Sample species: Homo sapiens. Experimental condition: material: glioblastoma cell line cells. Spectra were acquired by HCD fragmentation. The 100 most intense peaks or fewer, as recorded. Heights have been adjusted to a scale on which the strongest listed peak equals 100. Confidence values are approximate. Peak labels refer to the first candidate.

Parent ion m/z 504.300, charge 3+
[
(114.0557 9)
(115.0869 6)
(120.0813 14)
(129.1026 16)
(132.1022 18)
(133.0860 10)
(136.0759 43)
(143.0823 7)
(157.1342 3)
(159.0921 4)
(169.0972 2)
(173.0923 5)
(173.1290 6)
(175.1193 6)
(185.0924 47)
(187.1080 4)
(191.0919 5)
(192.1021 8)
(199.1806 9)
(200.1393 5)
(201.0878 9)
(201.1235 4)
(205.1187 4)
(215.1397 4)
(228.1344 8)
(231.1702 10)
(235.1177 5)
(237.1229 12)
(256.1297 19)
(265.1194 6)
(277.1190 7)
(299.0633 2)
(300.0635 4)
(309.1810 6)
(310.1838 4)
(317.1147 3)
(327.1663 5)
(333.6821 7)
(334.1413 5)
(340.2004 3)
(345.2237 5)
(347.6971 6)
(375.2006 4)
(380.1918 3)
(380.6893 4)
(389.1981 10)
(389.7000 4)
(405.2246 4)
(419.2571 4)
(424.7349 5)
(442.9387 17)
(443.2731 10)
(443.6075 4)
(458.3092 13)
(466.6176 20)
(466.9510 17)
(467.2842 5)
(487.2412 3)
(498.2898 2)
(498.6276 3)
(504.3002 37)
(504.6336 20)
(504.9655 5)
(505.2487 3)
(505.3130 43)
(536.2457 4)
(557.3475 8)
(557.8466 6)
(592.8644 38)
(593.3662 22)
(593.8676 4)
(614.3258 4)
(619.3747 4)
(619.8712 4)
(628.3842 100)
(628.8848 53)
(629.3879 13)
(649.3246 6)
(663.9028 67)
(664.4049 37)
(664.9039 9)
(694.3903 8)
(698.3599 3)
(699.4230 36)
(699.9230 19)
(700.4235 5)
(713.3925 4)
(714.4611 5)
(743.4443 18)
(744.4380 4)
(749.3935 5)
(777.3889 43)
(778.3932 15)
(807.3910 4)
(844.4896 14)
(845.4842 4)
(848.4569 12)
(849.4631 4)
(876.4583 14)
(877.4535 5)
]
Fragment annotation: 175.1193 [y1]; 345.2237 [y3]; 458.3092 [y4]; 714.4611 [y7]; 557.3475 [y11++]; 592.8644 [y12++]; 628.3842 [y13++]; 419.2571 [y13+++]; 663.9028 [y14++]; 442.9387 [y14+++]; 699.4230 [y15++]; 466.6176 [y15+++]; 114.0557 [b1]; 185.0924 [b2]; 256.1297 [b3]; 327.1663 [b4]; 698.3599 [b8]; 619.3747 [y13-H2O++]; 619.8712 [y13-NH3++]; 380.1918 [b5-H2O]; 228.1344 [a3]; 498.6276 [prec-NH3+++]; 504.3002 [prec+++]; 115.0869 [int AA-CO]; 143.0823 [int AA]; 200.1393 [int AK]; 443.2731 [y14+++ 13C]; 443.6075 [y14+++ 13C2]; 466.9510 [y15+++ 13C]; 467.2842 [y15+++ 13C2]; 504.6336 [prec+++ 13C]; 504.9655 [prec+++ 13C2]; 557.8466 [y11++ 13C]; 593.3662 [y12++ 13C]; 593.8676 [y12++ 13C2]; 628.8848 [y13++ 13C]; 629.3879 [y13++ 13C2]; 664.4049 [y14++ 13C]; 664.9039 [y14++ 13C2]; 699.9230 [y15++ 13C]; 700.4235 [y15++ 13C2]
Sequence: [Acetyl]-AAAAASRGVGAKLGLR - 0.99
Modified residues: acetylation on the N-terminus
Formula: C64H115N23O19
Calculated monoisotopic mass: 1509.8740 Da
From protein: NADH dehydrogenase [ubiquinone] 1 alpha subcomplex subunit 2 (NDUFA2, O43678)
Protein positions: 2-17
Precursor neutral mass: 1509.878 Da
Order not fixed by the main ion series: S6-G8, G10-K12, G14-L15